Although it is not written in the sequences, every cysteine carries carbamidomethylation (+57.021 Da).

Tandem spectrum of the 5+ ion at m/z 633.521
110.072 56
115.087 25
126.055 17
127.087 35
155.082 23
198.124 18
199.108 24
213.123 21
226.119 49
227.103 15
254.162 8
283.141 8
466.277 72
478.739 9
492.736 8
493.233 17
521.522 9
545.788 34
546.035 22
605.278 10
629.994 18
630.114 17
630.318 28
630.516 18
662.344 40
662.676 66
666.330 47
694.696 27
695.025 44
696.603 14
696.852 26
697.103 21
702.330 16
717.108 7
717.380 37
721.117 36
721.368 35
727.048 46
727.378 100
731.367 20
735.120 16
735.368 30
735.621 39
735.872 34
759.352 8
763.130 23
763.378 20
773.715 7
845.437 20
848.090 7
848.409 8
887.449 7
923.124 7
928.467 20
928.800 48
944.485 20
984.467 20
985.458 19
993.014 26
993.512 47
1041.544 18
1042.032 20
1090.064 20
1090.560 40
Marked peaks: 110.072 (imm(H)), 127.087 (int(GP-CO)), 155.082 (int(GP)), 198.124 (a2), 199.108 (int(PQ(deam)-CO)), 213.123 (y2), 226.119 (b2), 227.103 (int(PQ(deam))), 254.162 (int(RP)), 283.141 (b3), 466.277 (y4), 492.736 (b10++), 605.278 (int(PQQGGH)), 630.114 (prec-NH3^5), 630.318 (y18+++), 662.676 (y19+++), 695.025 (y20+++), 717.380 (y7), 727.378 (y21+++), 773.715 (b23+++), 845.437 (y8), 928.800 (y27+++), 984.467 (b10), 993.512 (y19++), 1042.032 (y20++), 1090.560 (y21++)
Suggested sequence: PQGPPQQGGHPPPPQGRPQGPPQ(deam)QGGHPRPP - outside chance, 25% or PQGPPQQGGHPPPPQ(deam)GRPQGPPQQGGHPRPP - outside chance, 15% or PQGPPQQGGHPPPPQGRPQ(deam)GPPQQGGHPRPP - outside chance, 15% or PQGPPQQ(deam)GGHPPPPQGRPQGPPQQGGHPRPP - outside chance, 10%
The peaks do not settle the modification site.

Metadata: Taxonomy: Homo sapiens. Sample conditions: material: stimulated saliva; extract: LysC and trypsin digest; method: nano-LC C18 reversed phase, Q Exactive HF, top12 DDA HCD. Precursors were fragmented using HCD.